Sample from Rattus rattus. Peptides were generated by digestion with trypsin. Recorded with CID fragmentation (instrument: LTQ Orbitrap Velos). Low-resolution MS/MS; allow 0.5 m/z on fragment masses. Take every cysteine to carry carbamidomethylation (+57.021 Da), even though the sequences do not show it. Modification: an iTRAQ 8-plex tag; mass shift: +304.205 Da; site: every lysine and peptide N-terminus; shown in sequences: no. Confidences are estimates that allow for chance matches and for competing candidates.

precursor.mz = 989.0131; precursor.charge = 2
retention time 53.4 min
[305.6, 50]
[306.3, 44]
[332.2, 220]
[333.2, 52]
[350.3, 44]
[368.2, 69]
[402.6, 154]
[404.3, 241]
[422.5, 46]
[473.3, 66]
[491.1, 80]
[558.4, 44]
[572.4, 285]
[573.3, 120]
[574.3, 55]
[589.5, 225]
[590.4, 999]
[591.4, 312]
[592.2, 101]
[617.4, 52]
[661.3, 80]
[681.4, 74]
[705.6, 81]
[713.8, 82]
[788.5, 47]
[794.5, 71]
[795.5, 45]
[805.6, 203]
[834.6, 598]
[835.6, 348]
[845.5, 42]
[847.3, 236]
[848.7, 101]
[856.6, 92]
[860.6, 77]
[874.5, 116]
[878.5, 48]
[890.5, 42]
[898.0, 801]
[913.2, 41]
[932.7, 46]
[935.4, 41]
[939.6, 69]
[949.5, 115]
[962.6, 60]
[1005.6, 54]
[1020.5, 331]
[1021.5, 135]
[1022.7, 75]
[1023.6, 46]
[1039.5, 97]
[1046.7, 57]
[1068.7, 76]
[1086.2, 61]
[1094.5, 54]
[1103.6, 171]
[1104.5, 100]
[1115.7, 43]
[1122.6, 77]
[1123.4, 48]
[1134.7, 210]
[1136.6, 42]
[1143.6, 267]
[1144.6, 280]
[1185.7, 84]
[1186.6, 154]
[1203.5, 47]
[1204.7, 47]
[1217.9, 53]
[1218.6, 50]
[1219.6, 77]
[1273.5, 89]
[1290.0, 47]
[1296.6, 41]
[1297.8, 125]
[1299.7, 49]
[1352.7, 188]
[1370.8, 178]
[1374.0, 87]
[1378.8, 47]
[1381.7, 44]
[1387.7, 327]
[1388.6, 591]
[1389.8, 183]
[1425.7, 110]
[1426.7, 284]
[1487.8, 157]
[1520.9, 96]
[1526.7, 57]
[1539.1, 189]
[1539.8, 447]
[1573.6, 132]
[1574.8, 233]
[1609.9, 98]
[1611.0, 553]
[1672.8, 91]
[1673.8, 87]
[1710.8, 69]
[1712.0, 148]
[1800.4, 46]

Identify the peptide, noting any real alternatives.
VSVPFPDSYEIATTF [very high]

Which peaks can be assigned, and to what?
b3 590.4 | b5 834.6 | b5 isotope 835.6 | y12 1387.7 | b3 isotope 591.4 | b3-H2O 572.4 | y10 1143.6 | b1 404.3 | b3-H2O isotope 573.3 | b10 1425.7 | b12 1609.9 | b11-H2O 1520.9 | y6 681.4 | y3 368.2 | b2-H2O 473.3 | b7 1046.7 | y3-H2O 350.3 | b8-H2O 1115.7 | b9 1296.6

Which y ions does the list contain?
y3, y6, y10 and y12.